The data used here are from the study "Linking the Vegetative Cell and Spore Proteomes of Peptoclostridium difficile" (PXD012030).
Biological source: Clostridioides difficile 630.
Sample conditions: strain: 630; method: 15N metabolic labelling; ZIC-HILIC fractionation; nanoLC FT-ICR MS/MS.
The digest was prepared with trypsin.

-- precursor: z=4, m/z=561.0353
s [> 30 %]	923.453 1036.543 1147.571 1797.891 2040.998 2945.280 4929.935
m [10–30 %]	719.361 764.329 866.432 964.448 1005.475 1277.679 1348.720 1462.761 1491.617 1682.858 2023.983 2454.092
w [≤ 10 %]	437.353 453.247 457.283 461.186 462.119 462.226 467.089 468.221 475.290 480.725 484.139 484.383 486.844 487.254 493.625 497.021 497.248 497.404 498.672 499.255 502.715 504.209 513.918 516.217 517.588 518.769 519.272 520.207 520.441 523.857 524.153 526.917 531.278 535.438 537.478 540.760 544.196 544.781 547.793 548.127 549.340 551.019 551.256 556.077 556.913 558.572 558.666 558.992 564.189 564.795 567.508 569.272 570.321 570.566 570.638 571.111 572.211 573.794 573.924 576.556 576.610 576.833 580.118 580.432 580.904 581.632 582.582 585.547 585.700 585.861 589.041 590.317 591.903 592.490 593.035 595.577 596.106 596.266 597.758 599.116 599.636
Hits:
* TVDKDGYNAIQIGFEDAKEK - 99%
PTMs: none; Share of listed intensity explained: 60%; Protein: Large ribosomal subunit protein uL3 (rplC, Q18CG0); Observed mass: 2240.112 Da; Order not fixed by the main ion series: T1-V2, D3-K4, G6-Y7, I10-Q11, A17-K20
Labelled peaks: y8 (923.453), y9 (1036.543), y18 (2040.998), y16 (1797.891), y10-NH3 (1147.571), b9 (964.448), y7 (866.432), y6 (719.361), y15 (1682.858), y13 (1462.761), y11 (1277.679), y12 (1348.720), y18-NH3 (2023.983), y4 (475.290), y10-H2O++ (573.794), y5 (590.317), y4-H2O (457.283), y8++ (462.226), y9++ (518.769)